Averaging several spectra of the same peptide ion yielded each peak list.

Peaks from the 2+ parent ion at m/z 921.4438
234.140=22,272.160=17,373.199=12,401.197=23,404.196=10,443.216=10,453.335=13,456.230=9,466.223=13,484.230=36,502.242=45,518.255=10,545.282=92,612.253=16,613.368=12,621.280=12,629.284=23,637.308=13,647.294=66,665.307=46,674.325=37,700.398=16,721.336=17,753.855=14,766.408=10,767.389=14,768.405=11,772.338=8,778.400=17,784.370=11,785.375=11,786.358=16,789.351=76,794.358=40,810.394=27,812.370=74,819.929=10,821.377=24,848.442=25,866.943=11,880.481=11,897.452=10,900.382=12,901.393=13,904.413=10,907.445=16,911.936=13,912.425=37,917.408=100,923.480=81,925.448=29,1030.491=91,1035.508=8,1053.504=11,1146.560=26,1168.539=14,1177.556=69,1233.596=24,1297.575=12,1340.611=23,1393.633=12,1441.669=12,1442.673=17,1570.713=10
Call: SLAETYFLQDEPDVSK (confidence 99%)
PTMs: none
Molecular formula: C82H124N18O30
Backbone bonds with an ion: 11 of 15
Stretches of unproven order: S1-L2, P12-V14, S15-K16
Fragment matches:
234.140=22 <y2>,272.160=17 <b3>,373.199=12 <a4>,401.197=23 <b4>,404.196=10 <unknown>,443.216=10 <unknown>,453.335=13 <unknown>,456.230=9 <unknown>,466.223=13 <unknown>,484.230=36 <b5-H2O>,502.242=45 <b5>,518.255=10 <unknown>,545.282=92 <y5>,612.253=16 <unknown>,613.368=12 <unknown>,621.280=12 <unknown>,629.284=23 <unknown>,637.308=13 <a6>,647.294=66 <b6-H2O>,665.307=46 <b6>,674.325=37 <y6>,700.398=16 <unknown>,721.336=17 <y12++>,753.855=14 <unknown>,766.408=10 <unknown>,767.389=14 <unknown>,768.405=11 <unknown>,772.338=8 <y7-NH3>,778.400=17 <unknown>,784.370=11 <a7>,785.375=11 <unknown>,786.358=16 <unknown>,789.351=76 <y7>,794.358=40 <b7-H2O>,810.394=27 <unknown>,812.370=74 <b7>,819.929=10 <unknown>,821.377=24 <y14++>,848.442=25 <unknown>,866.943=11 <unknown>,880.481=11 <unknown>,897.452=10 <a8>,900.382=12 <y8-NH3>,901.393=13 <y8-NH3 iso1>,904.413=10 <unknown>,907.445=16 <b8-H2O>,911.936=13 <unknown>,912.425=37 <parent-H2O++>,917.408=100 <y8>,923.480=81 <unknown>,925.448=29 <b8>,1030.491=91 <y9>,1035.508=8 <b9-H2O>,1053.504=11 <b9>,1146.560=26 <unknown>,1168.539=14 <b10>,1177.556=69 <y10>,1233.596=24 <unknown>,1297.575=12 <b11>,1340.611=23 <y11>,1393.633=12 <unknown>,1441.669=12 <y12>,1442.673=17 <y12 iso1>,1570.713=10 <y13>

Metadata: Organism(s): Zea mays. Fragment ions were generated by CID.